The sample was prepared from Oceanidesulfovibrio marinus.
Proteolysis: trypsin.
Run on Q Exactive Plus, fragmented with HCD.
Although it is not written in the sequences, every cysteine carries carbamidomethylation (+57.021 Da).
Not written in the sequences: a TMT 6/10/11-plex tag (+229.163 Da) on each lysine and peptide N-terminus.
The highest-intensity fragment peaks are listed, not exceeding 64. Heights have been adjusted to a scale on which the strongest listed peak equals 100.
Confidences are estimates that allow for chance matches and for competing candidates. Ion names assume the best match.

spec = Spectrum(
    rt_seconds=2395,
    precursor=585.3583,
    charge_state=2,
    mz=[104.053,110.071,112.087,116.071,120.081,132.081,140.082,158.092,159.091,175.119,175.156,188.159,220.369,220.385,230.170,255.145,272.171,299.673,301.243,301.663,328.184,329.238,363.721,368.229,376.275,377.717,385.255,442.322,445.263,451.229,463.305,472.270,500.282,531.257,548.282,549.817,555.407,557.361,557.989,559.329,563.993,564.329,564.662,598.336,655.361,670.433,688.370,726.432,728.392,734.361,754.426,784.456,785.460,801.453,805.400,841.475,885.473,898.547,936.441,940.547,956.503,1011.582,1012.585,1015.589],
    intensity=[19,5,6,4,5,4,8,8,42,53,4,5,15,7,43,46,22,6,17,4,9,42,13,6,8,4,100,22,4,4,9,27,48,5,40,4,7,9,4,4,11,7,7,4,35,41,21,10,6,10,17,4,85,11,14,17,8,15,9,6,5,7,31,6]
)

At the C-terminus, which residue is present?
R, arginine.

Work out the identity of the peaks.
112.09 is imm(R-NH3), 158.09 is y1-NH3+, 175.12 is y1+, 230.17 is whole tag, 255.15 is y2-NH3+, 272.17 is y2+, 301.24 is a1+, 329.24 is b1+, 368.23 is y3-NH3+, 385.26 is y3+, 442.32 is b2+, 500.28 is y4+, 555.41 is b3+, 670.43 is b4+, 728.39 is y6+, 785.46 is b5+, 841.48 is y7+, 898.55 is b6+

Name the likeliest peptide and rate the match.
VIIDDLPR - 99%